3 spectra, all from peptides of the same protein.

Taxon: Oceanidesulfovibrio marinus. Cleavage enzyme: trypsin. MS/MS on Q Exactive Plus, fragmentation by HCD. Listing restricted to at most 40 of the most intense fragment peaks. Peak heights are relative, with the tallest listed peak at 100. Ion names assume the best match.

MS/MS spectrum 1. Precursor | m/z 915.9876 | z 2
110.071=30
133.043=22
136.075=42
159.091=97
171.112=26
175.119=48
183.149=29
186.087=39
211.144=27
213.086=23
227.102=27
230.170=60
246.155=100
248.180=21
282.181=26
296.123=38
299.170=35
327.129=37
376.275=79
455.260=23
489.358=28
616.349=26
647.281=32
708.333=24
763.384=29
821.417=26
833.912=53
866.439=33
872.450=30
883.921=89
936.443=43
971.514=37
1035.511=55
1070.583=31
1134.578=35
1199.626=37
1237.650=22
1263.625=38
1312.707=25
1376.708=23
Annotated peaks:
175.119	y1
246.155	y2
708.333	y6
821.417	y7
936.443	y8
1035.511	y9
1134.578	y10
1263.625	y11
1376.708	y12
455.260	b5
872.450	y8-CH4SO
971.514	y9-CH4SO
1070.583	y10-CH4SO
1199.626	y11-CH4SO
1312.707	y12-CH4SO
299.170	int. IGQ
Possible identities: {"VGIGQLEVVDLSM(ox)LDAR": "confident, 99%"}

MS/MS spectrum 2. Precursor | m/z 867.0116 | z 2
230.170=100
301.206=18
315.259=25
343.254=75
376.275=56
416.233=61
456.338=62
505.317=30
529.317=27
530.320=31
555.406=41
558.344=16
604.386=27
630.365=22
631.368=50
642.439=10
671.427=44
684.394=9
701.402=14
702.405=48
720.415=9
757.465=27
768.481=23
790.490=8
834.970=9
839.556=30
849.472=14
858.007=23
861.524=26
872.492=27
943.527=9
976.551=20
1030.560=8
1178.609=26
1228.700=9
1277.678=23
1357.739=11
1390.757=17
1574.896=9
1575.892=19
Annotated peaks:
376.275	y1
505.317	y2
604.386	y3
790.490	y5
861.524	y6
976.551	y7
1178.609	y9
1277.678	y10
1390.757	y11
343.254	b1
456.338	b2
555.406	b3
642.439	b4
757.465	b5
872.492	b6
943.527	b7
1030.560	b8
1228.700	b10
1357.739	b11
315.259	a1
858.007	prec-H2O^2
230.170	tag ion
Possible identities: {"(tmt)-LIVSDDASVVEK(tmt)": "confident, 99%"}

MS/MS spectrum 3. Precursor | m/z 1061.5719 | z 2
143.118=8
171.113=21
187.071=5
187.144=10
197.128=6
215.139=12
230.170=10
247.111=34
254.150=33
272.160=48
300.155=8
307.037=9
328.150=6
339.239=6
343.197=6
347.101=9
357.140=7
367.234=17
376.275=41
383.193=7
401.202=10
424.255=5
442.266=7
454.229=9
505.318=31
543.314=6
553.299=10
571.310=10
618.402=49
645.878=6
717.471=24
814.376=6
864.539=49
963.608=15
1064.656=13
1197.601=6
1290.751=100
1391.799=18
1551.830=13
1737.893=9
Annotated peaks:
376.275	y1
505.318	y2
618.402	y3
717.471	y4
864.539	y5
963.608	y6
1064.656	y7
1290.751	y9
645.878	y9^2
1391.799	y10
1551.830	y11
1737.893	y13
171.113	b2
272.160	b3
442.266	b5
571.310	b6
254.150	b3-H2O
367.234	b4-H2O
424.255	b5-H2O
553.299	b6-H2O
814.376	b8-H2O
143.118	a2
543.314	a6
187.071	int. GE
187.144	int. TL-CO
197.128	int. TL-H2O
215.139	int. TL
300.155	int. LGE
328.150	int. TPE
347.101	int. GEC(cam)
401.202	int. TLGE
230.170	tag ion
Possible identities: {"AVTLGEC(cam)TPETVFVLEK(tmt)": "confident, 99%"}

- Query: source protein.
  inorganic diphosphatase (DQK91_20870, A0A6M4XCM7).

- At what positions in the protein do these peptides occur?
  AVTLGECTPETVFVLEK (35-51), VGIGQLEVVDLSMLDAR (212-228), LIVSDDASVVEK (262-273).

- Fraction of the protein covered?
  46 of 306 residues covered (15%).